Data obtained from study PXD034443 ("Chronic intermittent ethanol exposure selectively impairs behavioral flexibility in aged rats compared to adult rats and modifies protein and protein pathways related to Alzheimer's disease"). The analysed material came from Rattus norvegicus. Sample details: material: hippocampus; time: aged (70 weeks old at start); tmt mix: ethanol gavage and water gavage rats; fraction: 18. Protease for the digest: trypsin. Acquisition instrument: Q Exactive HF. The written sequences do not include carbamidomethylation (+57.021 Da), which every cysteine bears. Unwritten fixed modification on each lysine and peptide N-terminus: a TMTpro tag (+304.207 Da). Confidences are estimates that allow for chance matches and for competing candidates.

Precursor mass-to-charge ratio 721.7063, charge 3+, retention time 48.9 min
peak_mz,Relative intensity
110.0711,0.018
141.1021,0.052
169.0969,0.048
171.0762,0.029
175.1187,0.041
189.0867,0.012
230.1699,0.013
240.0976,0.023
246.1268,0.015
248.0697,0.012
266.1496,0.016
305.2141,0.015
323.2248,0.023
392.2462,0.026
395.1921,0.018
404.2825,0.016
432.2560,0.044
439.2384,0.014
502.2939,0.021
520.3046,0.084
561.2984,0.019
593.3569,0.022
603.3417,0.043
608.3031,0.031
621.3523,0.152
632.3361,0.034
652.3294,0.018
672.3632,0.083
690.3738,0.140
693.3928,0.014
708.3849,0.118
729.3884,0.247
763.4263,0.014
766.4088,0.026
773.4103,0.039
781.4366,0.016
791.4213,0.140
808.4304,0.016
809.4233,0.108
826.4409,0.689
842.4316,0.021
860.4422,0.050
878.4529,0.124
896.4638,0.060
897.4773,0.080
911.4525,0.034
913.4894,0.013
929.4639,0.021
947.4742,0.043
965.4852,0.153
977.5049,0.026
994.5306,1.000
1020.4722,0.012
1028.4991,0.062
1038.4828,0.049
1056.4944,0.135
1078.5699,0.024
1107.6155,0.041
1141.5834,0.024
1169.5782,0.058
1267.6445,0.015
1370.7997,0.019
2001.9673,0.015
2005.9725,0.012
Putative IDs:
#1 SQTSTSCLPAPPAESVAR (99%)
Monoisotopic mass: 2162.0962 Da
Matched intensity: 81%
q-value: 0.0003
Protein: Amyloid beta precursor protein binding family B member 1 (Apbb1, P46933)
Protein positions: 667-684
Protein's organism: Rattus norvegicus
Stretches of unproven order: T5-S6, S15-A17
Peak annotations:
141.10,internal PA-CO
169.10,internal PA
171.08,internal TS-H2O
175.12,y1
189.09,internal TS
248.07,internal SC
266.15,internal PAP
305.21,tag ion
392.25,b1
395.19,internal PPAE
432.26,y4
502.29,b2-H2O
520.30,b2
561.30,y5
593.36,a3
603.34,b3-H2O
621.35,b3
632.34,y6
690.37,b4-H2O
708.38,b4
729.39,y7
791.42,b5-H2O
808.43,y8-H2O
826.44,y8
878.45,b6-H2O
896.46,b6
897.48,y9
977.50,y10-NH3
994.53,y10
1028.50,a7
1038.48,b7-H2O
1056.49,b7
1107.62,y11
1141.58,a8
1169.58,b8
1267.64,y12